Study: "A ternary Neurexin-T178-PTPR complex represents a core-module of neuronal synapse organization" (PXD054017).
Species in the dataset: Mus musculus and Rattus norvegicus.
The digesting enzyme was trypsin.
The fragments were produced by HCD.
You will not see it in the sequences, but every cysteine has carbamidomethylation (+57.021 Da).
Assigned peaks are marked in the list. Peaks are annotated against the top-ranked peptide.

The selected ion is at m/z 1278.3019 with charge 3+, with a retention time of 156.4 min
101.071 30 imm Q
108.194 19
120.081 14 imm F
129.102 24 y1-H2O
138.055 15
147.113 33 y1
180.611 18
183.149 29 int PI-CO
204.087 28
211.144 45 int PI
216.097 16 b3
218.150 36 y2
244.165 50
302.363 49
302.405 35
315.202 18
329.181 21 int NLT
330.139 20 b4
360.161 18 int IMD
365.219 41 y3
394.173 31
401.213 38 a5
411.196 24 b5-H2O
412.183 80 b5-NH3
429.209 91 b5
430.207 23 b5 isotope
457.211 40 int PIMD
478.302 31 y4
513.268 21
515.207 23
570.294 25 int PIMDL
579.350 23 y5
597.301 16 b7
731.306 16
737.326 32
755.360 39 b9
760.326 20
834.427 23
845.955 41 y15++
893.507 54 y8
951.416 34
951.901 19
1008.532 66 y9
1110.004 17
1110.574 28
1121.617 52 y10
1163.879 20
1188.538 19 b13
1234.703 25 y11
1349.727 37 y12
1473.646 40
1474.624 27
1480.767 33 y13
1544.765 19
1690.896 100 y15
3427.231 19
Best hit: GTGNVPASACSSVAQDADNVLQPIMDLLDSNLTLFAK
Match probability: 99%
Modified residues: only the fixed ones
Formula: C163H266N44O58S2
Calculated monoisotopic mass: 3831.8659 Da
Mass error: +4.7 ppm
Cleavages seen: 18 of 36